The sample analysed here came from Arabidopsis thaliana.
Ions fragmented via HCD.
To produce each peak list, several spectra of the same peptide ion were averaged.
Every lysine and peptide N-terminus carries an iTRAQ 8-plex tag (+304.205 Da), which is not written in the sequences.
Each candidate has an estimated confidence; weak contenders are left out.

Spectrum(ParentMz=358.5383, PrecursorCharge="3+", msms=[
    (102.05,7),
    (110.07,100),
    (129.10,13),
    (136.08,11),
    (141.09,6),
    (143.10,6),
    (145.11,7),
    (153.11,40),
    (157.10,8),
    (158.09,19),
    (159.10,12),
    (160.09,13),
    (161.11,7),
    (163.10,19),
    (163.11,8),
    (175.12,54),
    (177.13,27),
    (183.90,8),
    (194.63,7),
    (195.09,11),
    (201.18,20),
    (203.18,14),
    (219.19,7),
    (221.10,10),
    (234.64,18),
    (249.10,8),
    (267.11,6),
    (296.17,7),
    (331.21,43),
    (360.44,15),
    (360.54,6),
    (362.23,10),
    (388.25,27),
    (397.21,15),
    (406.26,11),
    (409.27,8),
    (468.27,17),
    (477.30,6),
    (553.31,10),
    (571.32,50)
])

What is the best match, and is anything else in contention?
TAEHGVR 99%

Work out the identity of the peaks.
ion	m/z
H immonium	110.07
y1	175.12
y3	331.21
y1-17	158.09
y4^2	234.64
y4	468.27
b1	406.26
E immonium	102.05
b2	477.30

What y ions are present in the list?
y1, y3 and y4.

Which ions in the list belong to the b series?
b1 and b2.

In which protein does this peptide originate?
Lipoxygenase 2, chloroplastic (LOX2, P38418), residues 652 to 658.